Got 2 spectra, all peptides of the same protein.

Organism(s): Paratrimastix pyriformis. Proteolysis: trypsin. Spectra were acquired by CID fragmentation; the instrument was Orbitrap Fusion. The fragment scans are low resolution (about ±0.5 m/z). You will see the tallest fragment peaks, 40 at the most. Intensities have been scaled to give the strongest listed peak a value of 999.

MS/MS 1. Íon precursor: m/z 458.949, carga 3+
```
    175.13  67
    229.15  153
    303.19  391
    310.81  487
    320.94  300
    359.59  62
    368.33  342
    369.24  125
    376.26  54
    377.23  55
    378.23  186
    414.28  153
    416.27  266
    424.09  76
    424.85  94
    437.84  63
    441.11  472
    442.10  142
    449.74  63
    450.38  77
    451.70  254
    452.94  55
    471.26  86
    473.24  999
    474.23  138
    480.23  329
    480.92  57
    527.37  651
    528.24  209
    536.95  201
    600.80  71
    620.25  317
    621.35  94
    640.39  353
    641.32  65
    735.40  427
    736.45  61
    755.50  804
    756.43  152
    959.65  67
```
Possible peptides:
1. (+229.16)-IALLDFGLQR: confident, 99%
Fragment ions: 175.13: y1, 303.19: y2, 310.81: y5²⁺, 368.33: y6²⁺, 378.23: b5²⁺, 414.28: b2, 416.27: y3, 424.85: y7²⁺, 451.70: b6²⁺, 471.26: b7-H2O²⁺, 473.24: y4, 474.23: y4 isotope, 480.23: b7²⁺, 527.37: b3, 528.24: b3 isotope, 536.95: b8²⁺, 600.80: b9²⁺, 620.25: y5, 621.35: y5 isotope, 640.39: b4, 641.32: b4 isotope, 735.40: y6, 736.45: y6 isotope, 755.50: b5, 756.43: b5 isotope, 959.65: b7

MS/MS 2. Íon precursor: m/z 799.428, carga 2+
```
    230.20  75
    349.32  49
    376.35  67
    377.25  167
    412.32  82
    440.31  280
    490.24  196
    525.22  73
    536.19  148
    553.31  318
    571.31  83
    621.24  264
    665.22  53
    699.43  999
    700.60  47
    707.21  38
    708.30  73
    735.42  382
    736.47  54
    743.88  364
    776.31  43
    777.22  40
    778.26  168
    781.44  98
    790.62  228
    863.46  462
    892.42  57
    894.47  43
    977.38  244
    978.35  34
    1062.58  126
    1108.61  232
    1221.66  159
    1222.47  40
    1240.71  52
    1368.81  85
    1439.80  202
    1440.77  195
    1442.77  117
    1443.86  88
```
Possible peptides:
1. (+229.16)-FLMNPTEC(+57.02)K(+229.16): confident, 99%
Fragment ions: 349.32: a1, 376.35: y1, 377.25: b1, 490.24: b2, 536.19: y2, 621.24: b3, 665.22: y3, 735.42: b4, 736.47: b4 isotope, 790.62: precursor-H2O²⁺, 863.46: y5, 977.38: y6, 978.35: y6 isotope, 1062.58: b7, 1108.61: y7, 1221.66: y8

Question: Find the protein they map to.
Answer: T-complex protein 1 subunit alpha (PAPYR_5916, A0ABQ8UGI0).

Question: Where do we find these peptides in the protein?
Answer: FLMNPTECK (69-77), IALLDFGLQR (621-630).

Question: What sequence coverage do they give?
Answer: The peptides cover 19 of the 933 residues, i.e. 2%.